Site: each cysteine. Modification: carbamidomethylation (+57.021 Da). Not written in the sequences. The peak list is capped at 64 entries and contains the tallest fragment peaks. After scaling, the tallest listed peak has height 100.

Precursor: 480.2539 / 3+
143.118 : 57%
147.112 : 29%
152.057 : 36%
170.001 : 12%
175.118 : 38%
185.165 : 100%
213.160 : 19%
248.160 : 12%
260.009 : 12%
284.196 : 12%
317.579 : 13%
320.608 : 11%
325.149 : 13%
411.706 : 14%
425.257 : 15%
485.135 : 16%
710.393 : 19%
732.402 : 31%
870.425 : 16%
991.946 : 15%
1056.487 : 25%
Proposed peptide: VLAVGECGLDLHR
How sure: 0.50
Also possible: VLAVGECGIDLHR, 0.50
Observed mass: 1437.740 Da
Peak identities under the best match: 175.12: y1, 185.17: a2, 213.16: b2, 284.20: b3, 425.26: y3, 710.39: y6, 870.43: y7, 1056.49: y9

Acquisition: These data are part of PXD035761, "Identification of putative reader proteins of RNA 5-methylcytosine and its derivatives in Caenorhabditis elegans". Source organism: Caenorhabditis elegans. Sample details: material: whole worm lysate, RNA bait pulldown; time: gravid adult; medium: NGM plates with E. coli HB101. The protease here was trypsin. The instrument was Q Exactive. Peaks come from MaxQuant's processed lists, in which most multiply charged fragments are given as 1+.